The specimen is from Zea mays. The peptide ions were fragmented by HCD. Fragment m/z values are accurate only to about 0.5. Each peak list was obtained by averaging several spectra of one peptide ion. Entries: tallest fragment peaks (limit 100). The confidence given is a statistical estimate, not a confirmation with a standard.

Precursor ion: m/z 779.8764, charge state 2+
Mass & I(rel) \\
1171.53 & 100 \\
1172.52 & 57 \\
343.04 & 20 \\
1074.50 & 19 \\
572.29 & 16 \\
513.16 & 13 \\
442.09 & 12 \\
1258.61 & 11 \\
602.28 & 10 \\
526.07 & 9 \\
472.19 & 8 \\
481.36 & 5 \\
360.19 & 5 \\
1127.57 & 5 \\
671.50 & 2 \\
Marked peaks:
602.28  y(6)
1074.50  y(12)
1171.53  y(13) +P
1258.61  y(14) +S
572.29  b(7)
513.16  y(5)-H2O
360.19  a(5)
1172.52  y(13) isotope
Best match: GGDASPSSAVAGATGTPR - strong
Modifications: none; Calculated monoisotopic mass: 1557.7383 Da; Intensity explained: 79%; Stretches of unproven order: G1-A4, S8-G12, A13-R18